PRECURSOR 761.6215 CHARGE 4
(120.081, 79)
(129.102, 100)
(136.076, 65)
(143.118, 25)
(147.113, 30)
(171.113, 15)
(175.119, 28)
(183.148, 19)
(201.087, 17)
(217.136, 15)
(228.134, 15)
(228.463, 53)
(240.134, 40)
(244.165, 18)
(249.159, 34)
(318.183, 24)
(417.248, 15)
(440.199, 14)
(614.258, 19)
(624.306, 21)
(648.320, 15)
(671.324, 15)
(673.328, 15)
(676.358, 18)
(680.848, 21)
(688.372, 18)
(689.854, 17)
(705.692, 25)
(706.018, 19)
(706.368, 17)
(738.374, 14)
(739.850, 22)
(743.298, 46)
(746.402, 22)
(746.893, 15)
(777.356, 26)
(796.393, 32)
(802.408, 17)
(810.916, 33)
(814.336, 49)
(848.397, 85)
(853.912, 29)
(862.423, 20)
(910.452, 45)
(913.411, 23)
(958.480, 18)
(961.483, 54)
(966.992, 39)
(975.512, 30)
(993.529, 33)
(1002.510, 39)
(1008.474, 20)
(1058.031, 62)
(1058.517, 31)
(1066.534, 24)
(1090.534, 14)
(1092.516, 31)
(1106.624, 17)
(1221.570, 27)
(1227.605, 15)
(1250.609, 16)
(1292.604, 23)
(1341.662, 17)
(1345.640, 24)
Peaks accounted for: 147.113 y1 | 648.320 y5 | 777.356 y6 | 848.397 y7 | 961.483 y8 | 1092.516 y9 | 1221.570 y10 | 1292.604 y11 | 689.854 b12^2+ | 746.402 b13^2+ | 810.916 b14^2+ | 129.102 y1-H2O | 240.134 b2-H2O | 688.372 b6-H2O | 624.306 b11-H2O^2+ | 680.848 b12-H2O^2+ | 802.408 b14-NH3^2+ | 120.081 Imm-F
Sequences that fit:
#1 EKLPTHPFEADLLEMAEMIAEDEEKK (probable, 90%)
Elemental formula: C133H211N31O46S2
Calculated mass: 3042.4566 Da
Precursor error: +0.1 ppm
Share of listed intensity explained: 36%
Backbone bonds with an ion: 11 of 25
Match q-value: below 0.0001
Measured neutral mass: 3042.457 Da
Order not shown by the fragments: E1-L12, D22-K25

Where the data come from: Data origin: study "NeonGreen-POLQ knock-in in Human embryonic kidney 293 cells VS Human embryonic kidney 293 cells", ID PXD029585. The sample comes from Homo sapiens. Experimental condition: strain: HEK-293T; material: nuclear extract; extract: mNeonGreen-Trap immunoprecipitation. Digestion of the proteins employed trypsin. Instrument: Orbitrap Exploris 480 (fragmentation by HCD).